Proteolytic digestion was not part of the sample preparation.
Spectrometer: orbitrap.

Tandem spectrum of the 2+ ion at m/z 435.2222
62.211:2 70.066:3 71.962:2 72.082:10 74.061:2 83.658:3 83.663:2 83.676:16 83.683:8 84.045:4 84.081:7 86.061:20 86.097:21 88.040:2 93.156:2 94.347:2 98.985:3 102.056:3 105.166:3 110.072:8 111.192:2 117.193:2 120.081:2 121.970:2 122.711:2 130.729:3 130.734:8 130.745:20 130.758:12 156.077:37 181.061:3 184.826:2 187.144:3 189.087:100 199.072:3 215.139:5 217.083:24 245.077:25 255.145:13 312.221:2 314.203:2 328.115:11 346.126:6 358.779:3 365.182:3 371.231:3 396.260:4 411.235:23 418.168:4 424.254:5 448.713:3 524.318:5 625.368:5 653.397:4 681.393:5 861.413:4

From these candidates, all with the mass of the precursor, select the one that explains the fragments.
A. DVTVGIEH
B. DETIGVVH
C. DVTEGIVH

B, which is DETIGVVH.

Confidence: near certain, 99%
What each peak is:
| m/z | ion |
|---|---|
| 156.077 | y1 |
| 255.145 | y2 |
| 411.235 | y4 |
| 524.318 | y5 |
| 625.368 | y6 |
| 245.077 | b2 |
| 346.126 | b3 |
| 328.115 | b3-H2O |
| 88.040 | a1 |
| 217.083 | a2 |
| 371.231 | int TIGV |
| 72.082 | imm. V |
| 74.061 | imm. T |
| 84.045 | imm. E-H2O |
| 86.097 | imm. L/I |
| 102.056 | imm. E |
| 110.072 | imm. H |